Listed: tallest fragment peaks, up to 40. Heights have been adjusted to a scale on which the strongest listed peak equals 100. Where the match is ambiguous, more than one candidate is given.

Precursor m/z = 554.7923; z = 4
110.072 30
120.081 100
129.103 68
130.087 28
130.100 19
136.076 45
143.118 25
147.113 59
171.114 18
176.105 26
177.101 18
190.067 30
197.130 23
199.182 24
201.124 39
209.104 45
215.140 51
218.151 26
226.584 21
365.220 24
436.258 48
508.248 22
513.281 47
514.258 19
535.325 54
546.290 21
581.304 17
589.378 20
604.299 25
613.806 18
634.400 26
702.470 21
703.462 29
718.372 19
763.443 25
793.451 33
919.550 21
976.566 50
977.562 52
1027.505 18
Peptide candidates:
* AHEAVKPYMPTVEEVVAFAK [very high]
Modifications: none
Elemental formula: C102H158N24O29S
Calculated mass: 2215.1347 Da
Explained intensity: 57%
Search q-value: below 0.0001
Taxon: Arabidopsis thaliana
Residues the ladder does not order: A1-H2, E3-V5, K6-M9, P10-E13
Identified fragments: y1+ at 147.113 | y2+ at 218.151 | y3+ at 365.220 | y4+ at 436.258 | y5+ at 535.325 | y6+ at 634.400 | y7+ at 763.443 | b2+ at 209.104 | b5+ at 508.248 | b9+ at 1027.505 | b9++ at 514.258 | y1-H2O+ at 129.103 | y1-NH3+ at 130.087 | y2-NH3+ at 201.124 | b11-H2O++ at 604.299 | int. AV-CO at 143.118 | int. AV at 171.114 | imm. H at 110.072 | imm. F at 120.081 | imm. Y at 136.076

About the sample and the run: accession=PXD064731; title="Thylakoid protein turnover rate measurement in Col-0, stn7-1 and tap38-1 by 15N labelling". Species of origin: Arabidopsis thaliana. Conditions of this sample: strain: Col-0; genotype: wild type; treatment: 15N metabolic labelling. Proteolysis: trypsin. Which instrument and fragmentation? Orbitrap Exploris 240 and HCD.